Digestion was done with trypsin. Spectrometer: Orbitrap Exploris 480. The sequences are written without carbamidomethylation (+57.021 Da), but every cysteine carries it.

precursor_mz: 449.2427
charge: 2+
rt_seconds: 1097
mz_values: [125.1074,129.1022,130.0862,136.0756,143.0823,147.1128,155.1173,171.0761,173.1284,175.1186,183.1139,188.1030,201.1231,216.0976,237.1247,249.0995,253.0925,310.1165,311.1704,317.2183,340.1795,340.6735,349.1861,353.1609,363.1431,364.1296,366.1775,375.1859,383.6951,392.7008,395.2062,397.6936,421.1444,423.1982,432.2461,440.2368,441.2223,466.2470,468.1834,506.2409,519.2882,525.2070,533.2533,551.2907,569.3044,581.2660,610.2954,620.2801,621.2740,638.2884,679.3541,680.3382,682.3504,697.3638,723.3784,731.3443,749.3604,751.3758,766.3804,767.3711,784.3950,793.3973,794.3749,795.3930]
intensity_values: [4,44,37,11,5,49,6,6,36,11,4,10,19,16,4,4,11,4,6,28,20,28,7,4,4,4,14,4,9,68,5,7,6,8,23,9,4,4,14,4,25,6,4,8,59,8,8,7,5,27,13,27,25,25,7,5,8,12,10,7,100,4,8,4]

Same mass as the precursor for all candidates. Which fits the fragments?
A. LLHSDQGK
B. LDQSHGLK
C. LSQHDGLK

C.

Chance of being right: 99%
Ion assignments:
y1-H2O+: 129.1022
y1-NH3+: 130.0862
y1+: 147.1128
a2+: 173.1284
b2-H2O+: 183.1139
internal SQ-CO: 188.1030
b2+: 201.1231
internal SQ: 216.0976
internal HD: 253.0925
internal HDG: 310.1165
b3-H2O+: 311.1704
y3+: 317.2183
y6-H2O++: 340.1795
y6-NH3++: 340.6735
y6++: 349.1861
y7-H2O++: 383.6951
y7++: 392.7008
internal HDGL: 423.1982
y4+: 432.2461
p-H2O++: 440.2368
internal SQHD: 468.1834
y5-H2O+: 551.2907
y5+: 569.3044
b5+: 581.2660
a6+: 610.2954
b6-H2O+: 620.2801
b6+: 638.2884
y6-H2O+: 679.3541
y6-NH3+: 680.3382
y6+: 697.3638
a7+: 723.3784
b7+: 751.3758
y7-H2O+: 766.3804
y7-NH3+: 767.3711
y7+: 784.3950